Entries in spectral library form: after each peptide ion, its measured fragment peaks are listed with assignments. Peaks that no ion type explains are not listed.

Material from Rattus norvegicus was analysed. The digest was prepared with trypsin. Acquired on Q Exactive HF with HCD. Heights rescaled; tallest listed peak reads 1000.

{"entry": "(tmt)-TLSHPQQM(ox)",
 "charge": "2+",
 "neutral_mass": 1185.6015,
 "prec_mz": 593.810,
 "moz": [668.39, 650.38, 561.81, 531.33, 519.22, 511.29, 455.22, 447.25, 444.30, 354.18, 334.70, 331.22, 294.11, 277.08, 230.17],
 "abundance": [1000, 208, 340, 713, 527, 128, 243, 249, 280, 296, 243, 145, 169, 225, 292],
 "annotation": ["b4", "b4-H2O", "precursor-CH4SO(2+)", "b3", "y4", "b7(2+)", "y4-CH4SO", "b6(2+)", "b2", "internal PQQ", "b4(2+)", "b1", "y2", "y2-NH3", "cleaved tag"]}
Probability correct: 99%